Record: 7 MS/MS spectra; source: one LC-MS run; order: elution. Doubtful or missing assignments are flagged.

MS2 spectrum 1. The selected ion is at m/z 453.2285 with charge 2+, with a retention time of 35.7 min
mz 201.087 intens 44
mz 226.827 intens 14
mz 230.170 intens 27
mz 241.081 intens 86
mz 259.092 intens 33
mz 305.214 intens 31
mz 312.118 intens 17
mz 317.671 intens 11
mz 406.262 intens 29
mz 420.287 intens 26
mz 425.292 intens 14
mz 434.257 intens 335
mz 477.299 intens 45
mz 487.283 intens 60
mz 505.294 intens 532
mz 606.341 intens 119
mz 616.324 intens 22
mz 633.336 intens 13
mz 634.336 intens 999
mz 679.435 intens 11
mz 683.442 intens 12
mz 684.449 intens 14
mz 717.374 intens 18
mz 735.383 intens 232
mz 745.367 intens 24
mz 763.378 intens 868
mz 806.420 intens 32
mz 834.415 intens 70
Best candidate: no peptide assigned

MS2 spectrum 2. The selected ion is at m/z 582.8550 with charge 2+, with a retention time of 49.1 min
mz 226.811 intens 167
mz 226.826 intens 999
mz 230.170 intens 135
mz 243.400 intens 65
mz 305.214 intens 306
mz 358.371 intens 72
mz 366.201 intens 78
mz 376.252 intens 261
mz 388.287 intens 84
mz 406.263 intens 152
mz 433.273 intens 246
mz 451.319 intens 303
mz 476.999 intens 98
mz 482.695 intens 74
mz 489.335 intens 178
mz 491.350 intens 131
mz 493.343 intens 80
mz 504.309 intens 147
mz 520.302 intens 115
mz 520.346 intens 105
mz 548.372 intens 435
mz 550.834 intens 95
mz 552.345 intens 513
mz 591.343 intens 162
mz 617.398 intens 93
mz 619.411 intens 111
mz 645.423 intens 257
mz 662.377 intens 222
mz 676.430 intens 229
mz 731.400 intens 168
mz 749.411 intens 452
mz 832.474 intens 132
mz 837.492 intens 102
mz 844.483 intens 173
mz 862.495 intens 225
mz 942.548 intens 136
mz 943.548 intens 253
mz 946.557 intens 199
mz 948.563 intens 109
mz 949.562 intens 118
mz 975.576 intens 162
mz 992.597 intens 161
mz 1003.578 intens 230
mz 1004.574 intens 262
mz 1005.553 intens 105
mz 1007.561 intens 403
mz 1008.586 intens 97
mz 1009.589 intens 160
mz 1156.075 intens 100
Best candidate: no peptide assigned

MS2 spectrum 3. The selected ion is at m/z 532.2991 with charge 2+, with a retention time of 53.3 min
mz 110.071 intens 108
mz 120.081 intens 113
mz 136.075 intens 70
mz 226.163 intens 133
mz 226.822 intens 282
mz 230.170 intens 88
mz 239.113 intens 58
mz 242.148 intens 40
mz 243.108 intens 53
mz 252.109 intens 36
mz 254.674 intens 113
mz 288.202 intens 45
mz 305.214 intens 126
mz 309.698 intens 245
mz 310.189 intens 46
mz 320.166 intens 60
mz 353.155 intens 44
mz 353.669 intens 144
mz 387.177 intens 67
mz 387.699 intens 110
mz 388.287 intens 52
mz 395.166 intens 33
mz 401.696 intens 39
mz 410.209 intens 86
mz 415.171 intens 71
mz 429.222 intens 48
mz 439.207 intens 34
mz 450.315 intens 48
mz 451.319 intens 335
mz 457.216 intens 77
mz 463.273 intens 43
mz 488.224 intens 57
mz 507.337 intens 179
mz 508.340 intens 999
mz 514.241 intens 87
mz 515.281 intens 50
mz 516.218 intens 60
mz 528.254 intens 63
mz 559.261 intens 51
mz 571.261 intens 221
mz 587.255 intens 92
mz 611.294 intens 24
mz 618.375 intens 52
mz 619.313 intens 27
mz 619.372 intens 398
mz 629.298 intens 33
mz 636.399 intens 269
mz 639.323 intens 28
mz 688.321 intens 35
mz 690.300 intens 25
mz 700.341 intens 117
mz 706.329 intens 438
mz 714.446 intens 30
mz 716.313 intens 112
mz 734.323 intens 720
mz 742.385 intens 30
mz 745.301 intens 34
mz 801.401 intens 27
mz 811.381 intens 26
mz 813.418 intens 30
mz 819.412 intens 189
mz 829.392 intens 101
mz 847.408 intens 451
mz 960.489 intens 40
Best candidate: none found

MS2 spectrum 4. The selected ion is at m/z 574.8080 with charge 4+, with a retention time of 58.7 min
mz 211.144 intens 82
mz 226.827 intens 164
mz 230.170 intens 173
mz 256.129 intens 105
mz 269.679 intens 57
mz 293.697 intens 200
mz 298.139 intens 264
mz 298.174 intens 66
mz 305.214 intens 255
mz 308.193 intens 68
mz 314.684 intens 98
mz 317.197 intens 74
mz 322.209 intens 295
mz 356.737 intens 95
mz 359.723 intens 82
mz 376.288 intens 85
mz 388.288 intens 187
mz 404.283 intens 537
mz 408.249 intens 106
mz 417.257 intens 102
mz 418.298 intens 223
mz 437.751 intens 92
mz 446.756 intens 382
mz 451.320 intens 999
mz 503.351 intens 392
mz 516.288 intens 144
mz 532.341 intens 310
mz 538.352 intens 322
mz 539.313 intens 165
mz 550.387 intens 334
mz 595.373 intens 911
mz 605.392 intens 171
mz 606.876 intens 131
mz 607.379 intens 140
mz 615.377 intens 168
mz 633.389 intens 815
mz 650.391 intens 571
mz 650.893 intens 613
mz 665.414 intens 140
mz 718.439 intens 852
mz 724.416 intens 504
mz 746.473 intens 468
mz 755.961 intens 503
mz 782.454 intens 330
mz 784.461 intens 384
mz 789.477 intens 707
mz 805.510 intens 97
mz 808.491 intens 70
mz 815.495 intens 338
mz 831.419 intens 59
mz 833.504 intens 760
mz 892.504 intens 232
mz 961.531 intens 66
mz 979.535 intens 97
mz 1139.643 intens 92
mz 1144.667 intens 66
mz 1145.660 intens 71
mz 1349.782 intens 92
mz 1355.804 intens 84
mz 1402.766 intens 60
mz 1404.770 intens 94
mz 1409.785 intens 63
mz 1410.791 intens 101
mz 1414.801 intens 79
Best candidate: none found
A peptide near this m/z would explain some peaks: [TMTpro]-LNTLSPAEGSK[TMTpro]/3 at m/z 575.67, with 451.320 -> y1 | 532.341 -> b2 | 538.352 -> y2 | 595.373 -> y3 | 633.389 -> b3 | 724.416 -> y4 | 746.473 -> b4 | 833.504 -> b5 | 892.504 -> y6 | 979.535 -> y7

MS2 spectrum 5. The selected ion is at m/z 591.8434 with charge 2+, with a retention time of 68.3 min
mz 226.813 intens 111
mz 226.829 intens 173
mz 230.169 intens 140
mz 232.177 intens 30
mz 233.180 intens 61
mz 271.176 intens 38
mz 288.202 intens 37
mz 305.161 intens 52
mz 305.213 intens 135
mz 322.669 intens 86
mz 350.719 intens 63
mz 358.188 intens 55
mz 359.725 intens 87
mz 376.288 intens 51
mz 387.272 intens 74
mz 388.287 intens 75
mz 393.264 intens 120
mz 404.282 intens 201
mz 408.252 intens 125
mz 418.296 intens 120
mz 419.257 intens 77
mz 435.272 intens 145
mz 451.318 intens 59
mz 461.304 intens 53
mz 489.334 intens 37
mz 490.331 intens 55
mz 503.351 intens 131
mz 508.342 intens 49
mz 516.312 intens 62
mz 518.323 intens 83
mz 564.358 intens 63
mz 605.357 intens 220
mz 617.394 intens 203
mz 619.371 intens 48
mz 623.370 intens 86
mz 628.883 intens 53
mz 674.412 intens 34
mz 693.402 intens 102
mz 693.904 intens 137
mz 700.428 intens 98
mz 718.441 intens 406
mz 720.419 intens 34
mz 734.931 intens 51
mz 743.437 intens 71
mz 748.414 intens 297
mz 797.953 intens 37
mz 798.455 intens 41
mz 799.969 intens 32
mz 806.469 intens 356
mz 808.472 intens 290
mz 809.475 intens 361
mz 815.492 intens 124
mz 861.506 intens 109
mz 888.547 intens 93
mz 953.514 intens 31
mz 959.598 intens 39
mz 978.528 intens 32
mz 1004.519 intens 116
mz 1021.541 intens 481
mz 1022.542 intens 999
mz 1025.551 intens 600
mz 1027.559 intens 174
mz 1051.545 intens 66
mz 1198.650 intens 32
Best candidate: unknown

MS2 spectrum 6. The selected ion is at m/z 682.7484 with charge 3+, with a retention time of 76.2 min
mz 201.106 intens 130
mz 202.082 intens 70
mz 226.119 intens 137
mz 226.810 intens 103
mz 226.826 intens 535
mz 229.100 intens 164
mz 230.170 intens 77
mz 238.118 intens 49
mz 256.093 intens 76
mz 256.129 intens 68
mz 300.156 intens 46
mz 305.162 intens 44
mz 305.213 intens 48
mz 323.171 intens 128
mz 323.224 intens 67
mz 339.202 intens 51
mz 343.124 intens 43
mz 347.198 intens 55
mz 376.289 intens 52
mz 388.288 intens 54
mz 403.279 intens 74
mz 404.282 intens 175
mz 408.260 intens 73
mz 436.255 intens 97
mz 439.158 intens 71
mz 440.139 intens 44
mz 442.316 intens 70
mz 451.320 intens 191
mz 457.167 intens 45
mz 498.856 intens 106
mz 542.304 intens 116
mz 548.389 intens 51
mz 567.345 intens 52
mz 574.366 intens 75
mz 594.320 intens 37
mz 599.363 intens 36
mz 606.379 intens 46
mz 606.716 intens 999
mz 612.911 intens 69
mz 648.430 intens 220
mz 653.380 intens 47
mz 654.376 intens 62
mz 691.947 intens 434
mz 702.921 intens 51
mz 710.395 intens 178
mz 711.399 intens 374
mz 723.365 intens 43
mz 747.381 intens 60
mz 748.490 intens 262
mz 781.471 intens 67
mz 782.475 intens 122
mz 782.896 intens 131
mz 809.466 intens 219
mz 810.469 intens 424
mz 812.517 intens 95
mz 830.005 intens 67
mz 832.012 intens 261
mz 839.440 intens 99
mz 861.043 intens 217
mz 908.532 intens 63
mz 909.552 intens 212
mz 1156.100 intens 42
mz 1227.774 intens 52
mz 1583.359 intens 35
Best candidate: unassigned

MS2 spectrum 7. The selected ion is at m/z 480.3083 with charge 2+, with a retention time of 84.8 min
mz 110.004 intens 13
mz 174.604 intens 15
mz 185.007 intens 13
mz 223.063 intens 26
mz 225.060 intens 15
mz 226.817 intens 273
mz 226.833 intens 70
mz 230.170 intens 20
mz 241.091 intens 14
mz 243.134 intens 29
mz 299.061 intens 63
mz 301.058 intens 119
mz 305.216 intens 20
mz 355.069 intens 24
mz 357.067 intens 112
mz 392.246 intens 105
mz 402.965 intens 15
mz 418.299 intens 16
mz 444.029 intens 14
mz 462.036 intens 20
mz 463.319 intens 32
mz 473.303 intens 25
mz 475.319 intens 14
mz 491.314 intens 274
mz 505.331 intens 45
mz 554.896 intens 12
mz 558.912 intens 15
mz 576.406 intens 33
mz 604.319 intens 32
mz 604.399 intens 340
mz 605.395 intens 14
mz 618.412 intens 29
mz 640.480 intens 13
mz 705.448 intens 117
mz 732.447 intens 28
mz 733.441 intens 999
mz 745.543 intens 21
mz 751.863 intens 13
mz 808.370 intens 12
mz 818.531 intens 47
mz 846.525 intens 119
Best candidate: no confident match

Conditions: Sample from Bdellovibrio bacteriovorus HD100. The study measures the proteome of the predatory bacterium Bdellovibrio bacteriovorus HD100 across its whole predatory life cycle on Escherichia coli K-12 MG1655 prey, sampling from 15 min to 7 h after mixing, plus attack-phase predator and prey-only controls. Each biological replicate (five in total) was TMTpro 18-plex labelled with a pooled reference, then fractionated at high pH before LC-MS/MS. Cell pellets boiled in SDS/DTT, SP3 cleanup, trypsin digestion, TMTpro 18-plex labelling with pooled reference, high-pH reversed-phase prefractionation into 9 pools, nano-LC C18 DDA on Orbitrap with HCD. Experimental condition: strain: HD100 and K-12 MG1655; material: cell pellet; genotype: wild type; medium: Ca/HEPES buffer. The sample was digested using trypsin. The data come from Orbitrap Fusion Lumos.